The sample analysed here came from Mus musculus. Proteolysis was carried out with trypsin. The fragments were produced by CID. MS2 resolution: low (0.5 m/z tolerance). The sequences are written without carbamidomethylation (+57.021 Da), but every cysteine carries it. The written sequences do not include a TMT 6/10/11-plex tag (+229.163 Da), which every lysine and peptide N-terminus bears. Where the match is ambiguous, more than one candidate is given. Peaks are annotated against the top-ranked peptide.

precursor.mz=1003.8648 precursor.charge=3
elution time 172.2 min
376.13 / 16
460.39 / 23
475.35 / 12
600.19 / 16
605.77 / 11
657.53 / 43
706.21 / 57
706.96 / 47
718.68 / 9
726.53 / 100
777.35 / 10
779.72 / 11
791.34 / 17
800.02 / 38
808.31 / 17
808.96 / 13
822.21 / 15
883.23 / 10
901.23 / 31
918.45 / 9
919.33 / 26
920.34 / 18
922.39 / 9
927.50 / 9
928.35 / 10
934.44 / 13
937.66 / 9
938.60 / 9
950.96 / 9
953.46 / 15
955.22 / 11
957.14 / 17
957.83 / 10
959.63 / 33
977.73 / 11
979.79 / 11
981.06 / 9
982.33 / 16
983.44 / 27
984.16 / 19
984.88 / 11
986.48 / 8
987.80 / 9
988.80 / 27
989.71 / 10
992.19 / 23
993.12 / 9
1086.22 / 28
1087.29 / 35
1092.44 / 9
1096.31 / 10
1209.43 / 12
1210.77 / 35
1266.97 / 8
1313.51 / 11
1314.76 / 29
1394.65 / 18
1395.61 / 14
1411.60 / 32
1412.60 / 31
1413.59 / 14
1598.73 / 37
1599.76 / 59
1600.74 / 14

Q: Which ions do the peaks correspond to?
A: y1 at 376.13, y2 at 475.35, y5 at 822.21, y6 at 919.33, y6++ at 460.39, y9 at 1314.76, y10 at 1411.60, y10++ at 706.21, y12++ at 808.31, y14++ at 901.23, y15++ at 957.83, b4 at 600.19, b7 at 883.23, b8 at 982.33, b9 at 1096.31, b10 at 1209.43, b12 at 1394.65, b13++ at 726.53, b14 at 1598.73, b14++ at 800.02, y10-H3PO4 at 1313.51, b17-H2O++ at 953.46, y10-H3PO4++ or y9++ at 657.53, y6 13C at 920.34, b12 13C at 1395.61, y10 13C at 1412.60

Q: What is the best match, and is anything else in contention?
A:
  LAADPSVVNLGQGFPDIS(ph)PPSYVK (very strong)

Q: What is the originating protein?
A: Kynurenine--oxoglutarate transaminase 3 (Kyat3, Q71RI9), residues 60 to 83.

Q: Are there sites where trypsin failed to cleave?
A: No, none.

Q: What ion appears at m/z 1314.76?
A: The m/z 1314.76 peak is y9, meaning the last 9 residues (DISPPSYVK), charge 1+.